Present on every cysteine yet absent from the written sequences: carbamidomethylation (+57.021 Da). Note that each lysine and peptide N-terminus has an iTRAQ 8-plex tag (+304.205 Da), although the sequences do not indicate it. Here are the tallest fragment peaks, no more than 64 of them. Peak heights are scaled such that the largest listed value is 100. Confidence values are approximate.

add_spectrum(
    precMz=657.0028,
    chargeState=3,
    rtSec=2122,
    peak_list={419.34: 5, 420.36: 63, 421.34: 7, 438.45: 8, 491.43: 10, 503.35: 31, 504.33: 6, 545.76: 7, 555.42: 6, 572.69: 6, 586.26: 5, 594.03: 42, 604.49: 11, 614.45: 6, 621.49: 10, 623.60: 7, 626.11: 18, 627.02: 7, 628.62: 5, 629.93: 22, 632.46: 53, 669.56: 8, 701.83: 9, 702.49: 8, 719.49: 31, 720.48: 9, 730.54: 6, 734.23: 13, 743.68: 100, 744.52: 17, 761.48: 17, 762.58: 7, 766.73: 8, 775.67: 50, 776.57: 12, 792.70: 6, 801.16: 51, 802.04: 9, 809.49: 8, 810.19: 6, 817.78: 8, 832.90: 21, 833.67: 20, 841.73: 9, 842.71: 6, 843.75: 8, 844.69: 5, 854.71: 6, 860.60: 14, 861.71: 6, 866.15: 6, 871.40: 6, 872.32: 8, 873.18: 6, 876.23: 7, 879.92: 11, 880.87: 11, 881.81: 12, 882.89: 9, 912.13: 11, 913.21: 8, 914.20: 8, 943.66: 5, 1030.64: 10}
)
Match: DALDRSM(ox)VEEGTGLR [0.99]
PTMs: oxidation on M7
Formula: C73[13C]7H137N24[15N]O30S
Calculated monoisotopic mass: 1967.9889 Da
Error: -1.2 ppm
Bond coverage: 10 of 14
Protein match: Plectin (Plec, P30427)
Location: 4588-4602
Precursor neutral mass: 1967.987 Da
Peaks accounted for: 420.36 b1 | 421.34 b1 13C | 438.45 b5++ | 491.43 b2 | 503.35 y5 | 555.42 b7++ | 604.49 b3 | 614.45 y6-H2O | 626.11 y11++ | 632.46 y6 | 669.56 b9++ | 719.49 b4 | 720.48 b4 13C | 734.23 b10++ | 761.48 y7 | 775.67 y14++ | 841.73 b13++ | 860.60 y8 | 861.71 y8 13C

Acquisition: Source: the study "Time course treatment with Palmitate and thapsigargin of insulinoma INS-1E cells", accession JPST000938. Species: Rattus rattus. Experimental condition: material: INS-1E insulinoma cells; strain: INS-1E. The peptides come from proteins digested with trypsin. Instrument and fragmentation method: LTQ Orbitrap Velos, CID. Fragment masses are of low resolution, good to about 0.5 m/z.